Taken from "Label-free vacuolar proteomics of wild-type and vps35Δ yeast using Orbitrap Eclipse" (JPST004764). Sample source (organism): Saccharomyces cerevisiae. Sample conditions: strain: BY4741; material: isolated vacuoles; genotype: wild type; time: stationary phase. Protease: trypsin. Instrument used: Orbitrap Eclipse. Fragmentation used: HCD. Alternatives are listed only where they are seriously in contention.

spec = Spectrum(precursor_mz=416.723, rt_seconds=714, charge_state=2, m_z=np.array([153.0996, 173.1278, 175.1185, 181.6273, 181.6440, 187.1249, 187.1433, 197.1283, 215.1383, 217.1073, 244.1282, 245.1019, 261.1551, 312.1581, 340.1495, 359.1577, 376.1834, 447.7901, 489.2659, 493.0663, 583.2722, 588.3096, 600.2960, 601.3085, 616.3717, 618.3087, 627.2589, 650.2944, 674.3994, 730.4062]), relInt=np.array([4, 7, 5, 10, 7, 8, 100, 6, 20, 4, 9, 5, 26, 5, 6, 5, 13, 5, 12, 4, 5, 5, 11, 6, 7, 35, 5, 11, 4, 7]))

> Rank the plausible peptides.
TIEIDNK
Confidence in the match: fairly high, 95%

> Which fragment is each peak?
y2 261.16
y3 376.18
y4 489.27
y5 618.31
b2 215.14
y2-NH3 244.13
y3-NH3 359.16
y5-H2O 600.30
b2-H2O 197.13
a2 187.14

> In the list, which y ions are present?
y2, y3, y4 and y5.

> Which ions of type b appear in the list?
b2.

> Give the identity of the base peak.
Ion: a2. m/z: 187.1433. Corresponds to the first 2 residues (TI), charge 1+, minus CO.

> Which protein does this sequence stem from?
Ras-related protein RSR1 (RSR1, P13856), residues 43 to 49.